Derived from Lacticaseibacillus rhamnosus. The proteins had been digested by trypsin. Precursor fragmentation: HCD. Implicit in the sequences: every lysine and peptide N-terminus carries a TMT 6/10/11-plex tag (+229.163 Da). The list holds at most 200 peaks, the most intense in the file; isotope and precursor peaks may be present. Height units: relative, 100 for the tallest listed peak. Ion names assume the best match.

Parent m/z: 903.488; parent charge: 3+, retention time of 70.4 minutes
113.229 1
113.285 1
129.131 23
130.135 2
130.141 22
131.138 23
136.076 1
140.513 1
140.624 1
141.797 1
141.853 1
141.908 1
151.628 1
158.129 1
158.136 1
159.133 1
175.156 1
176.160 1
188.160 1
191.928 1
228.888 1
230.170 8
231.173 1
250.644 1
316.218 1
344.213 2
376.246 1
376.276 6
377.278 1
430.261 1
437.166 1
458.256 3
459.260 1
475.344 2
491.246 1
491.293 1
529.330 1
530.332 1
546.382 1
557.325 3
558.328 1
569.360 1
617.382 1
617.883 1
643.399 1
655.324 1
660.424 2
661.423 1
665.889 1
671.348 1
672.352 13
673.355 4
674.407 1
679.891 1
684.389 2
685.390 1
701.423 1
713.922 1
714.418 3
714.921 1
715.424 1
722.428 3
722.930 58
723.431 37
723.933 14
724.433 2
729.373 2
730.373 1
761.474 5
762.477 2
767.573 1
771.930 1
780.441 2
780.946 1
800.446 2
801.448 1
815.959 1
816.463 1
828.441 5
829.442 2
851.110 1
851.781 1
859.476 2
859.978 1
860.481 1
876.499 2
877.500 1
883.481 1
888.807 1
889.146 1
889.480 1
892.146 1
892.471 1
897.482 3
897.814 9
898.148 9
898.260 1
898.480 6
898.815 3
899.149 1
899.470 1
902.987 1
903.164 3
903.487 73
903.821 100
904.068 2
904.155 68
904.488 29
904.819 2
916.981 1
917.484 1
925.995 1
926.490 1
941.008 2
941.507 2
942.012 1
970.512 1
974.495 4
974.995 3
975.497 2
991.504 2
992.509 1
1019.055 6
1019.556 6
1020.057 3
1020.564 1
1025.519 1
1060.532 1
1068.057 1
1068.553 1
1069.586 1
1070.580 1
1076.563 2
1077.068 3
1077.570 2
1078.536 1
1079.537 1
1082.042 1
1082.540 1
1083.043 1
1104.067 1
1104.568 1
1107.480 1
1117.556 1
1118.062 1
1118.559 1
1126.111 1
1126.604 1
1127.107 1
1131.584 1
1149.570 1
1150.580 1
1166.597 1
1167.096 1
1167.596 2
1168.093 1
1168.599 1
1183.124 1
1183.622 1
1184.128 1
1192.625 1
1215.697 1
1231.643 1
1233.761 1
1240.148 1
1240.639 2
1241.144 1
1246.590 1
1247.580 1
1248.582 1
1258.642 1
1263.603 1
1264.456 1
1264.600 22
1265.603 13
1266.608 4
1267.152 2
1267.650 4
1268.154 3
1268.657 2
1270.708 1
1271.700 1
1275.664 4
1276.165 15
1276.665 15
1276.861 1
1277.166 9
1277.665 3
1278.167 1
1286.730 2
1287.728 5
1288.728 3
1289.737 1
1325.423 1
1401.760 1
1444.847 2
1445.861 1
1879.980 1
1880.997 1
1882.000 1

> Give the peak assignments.
reporter	129.131
reporter	130.135
reporter	130.141
reporter	131.138
imm Y	136.076
whole tag	230.170
whole tag+i	231.173
a1	316.218
b1	344.213
y1	376.276
y1+i	377.278
a2	430.261
int YSAD	437.166
b2	458.256
b2+i	459.260
y2	475.344
a3	529.330
a3+i	530.332
y3	546.382
b3	557.325
b3+i	558.328
int PNK	569.360
y7^2	617.382
y7^2+i	617.883
y4-17	643.399
b4-17	655.324
y4	660.424
y4+i	661.423
y8-17^2	665.889
b4	672.352
b4+i	673.355
y8^2	674.407
int DPNK	684.389
int DPNK+i	685.390
y9-18^2	713.922
y9-17^2	714.418
y9-17^2+i	714.921
y9-17^2+2i	715.424
y9^2	722.930
y9^2+i	723.431
y9^2+2i	723.933
y9^2+3i	724.433
b5	729.373
b5+i	730.373
y5	761.474
y5+i	762.477
y10-17^2	771.930
y10^2	780.441
y10^2+i	780.946
a6	800.446
a6+i	801.448
y11^2	815.959
b6	828.441
b6+i	829.442
y12^2	859.476
y12^2+i	859.978
y12^2+2i	860.481
y6	876.499
y6+i	877.500
precursor-18^3	897.482
precursor-17^3	897.814
precursor-17^3+i	898.148
precursor-17^3+2i	898.480
precursor-17^3+3i	898.815
precursor^3	903.487
precursor^3+i	903.821
precursor^3+2i	904.155
precursor^3+3i	904.488
b13^2	916.981
b13^2+i	917.484
y13^2	941.008
y13^2+i	941.507
y13^2+2i	942.012
b14^2	974.495
b14^2+i	974.995
b14^2+2i	975.497
b7	991.504
b7+i	992.509
y15^2	1019.055
y15^2+i	1019.556
y15^2+2i	1020.057
y15^2+3i	1020.564
b8-18	1060.532
y16-17^2	1068.057
y16-17^2+i	1068.553
y16^2	1076.563
y16^2+i	1077.068
y16^2+2i	1077.570
b8	1078.536
b8+i	1079.537
b16^2	1082.042
b16^2+i	1082.540
b16^2+2i	1083.043
b17^2	1117.556
b17^2+i	1118.062
b17^2+2i	1118.559
y17^2	1126.111
y17^2+i	1126.604
y17^2+2i	1127.107
b9	1149.570
b9+i	1150.580
b18^2	1167.096
b18^2+i	1167.596
b18^2+2i	1168.093
b18^2+3i	1168.599
y18^2	1183.124
y18^2+i	1183.622
y18^2+2i	1184.128
y7	1233.761
b10-18	1246.590
b10-17	1247.580
b10-17+i	1248.582
b10	1264.600
b10+i	1265.603
b10+2i	1266.608
y9	1444.847
y9+i	1445.861

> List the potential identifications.
NNVDGVYSADPNKDTNAVK
Certainty: 99%

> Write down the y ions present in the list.
y1, y2, y3, y4, y5, y6, y7, y8, y9, y10, y11, y12, y13, y15, y16, y17 and y18.

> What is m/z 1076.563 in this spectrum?
Peak m/z 1076.563 -> y16^2: the last 16 residues (DGVYSADPNKDTNAVK), charge 2+.

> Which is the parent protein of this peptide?
Uridylate kinase (pyrH, A0A0E3CRF6), residues 161 to 179.